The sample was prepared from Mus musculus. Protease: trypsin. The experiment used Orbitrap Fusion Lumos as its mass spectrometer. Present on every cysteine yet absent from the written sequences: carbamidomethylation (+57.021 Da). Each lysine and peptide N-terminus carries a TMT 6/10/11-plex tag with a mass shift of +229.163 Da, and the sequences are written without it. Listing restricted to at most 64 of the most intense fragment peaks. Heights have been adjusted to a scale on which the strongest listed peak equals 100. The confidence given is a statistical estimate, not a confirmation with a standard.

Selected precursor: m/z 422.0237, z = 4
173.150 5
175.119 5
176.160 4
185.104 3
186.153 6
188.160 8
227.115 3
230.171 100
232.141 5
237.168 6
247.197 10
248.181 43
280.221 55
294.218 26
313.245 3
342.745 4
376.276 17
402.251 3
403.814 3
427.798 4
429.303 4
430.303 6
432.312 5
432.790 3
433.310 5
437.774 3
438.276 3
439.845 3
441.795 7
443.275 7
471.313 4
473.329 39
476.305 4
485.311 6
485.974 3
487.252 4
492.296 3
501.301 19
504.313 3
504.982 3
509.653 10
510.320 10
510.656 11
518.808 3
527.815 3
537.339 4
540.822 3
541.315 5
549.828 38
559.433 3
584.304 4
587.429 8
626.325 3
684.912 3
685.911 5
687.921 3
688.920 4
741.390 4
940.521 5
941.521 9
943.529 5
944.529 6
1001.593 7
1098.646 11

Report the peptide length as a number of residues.
Its length is 9 residues.

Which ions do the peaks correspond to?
[(376.28, "y(1) +K"), (473.33, "y(2) +P"), (237.17, "y(2)^2"), (402.25, "y(5)^2 +SSR"), (1001.59, "y(7) +PT"), (501.30, "y(7)^2"), (1098.65, "y(8) +P"), (549.83, "y(8)^2"), (587.43, "b(1) +K"), (294.22, "b(1)^2"), (342.75, "b(2)^2 +P"), (441.80, "b(4)^2 +PT"), (485.31, "b(5)^2 +S"), (492.30, "y(7)-H2O^2"), (540.82, "y(8)-H2O^2"), (541.32, "y(8)-NH3^2"), (432.79, "b(4)-H2O^2"), (476.31, "b(5)-H2O^2"), (559.43, "a(1)"), (626.33, "internal PPTSSR"), (230.17, "tag ion")]

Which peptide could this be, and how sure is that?
1. KPPTSSRPK: 0.99

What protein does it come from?
Surfeit locus protein 6 (Surf6, P70279), residues 73 to 81.

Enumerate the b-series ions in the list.
b1, b2, b4 and b5.

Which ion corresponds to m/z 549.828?
The m/z 549.828 peak is y(8)^2, meaning the last 8 residues (PPTSSRPK), charge 2+.

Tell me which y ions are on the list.
y1, y2, y5, y7 and y8.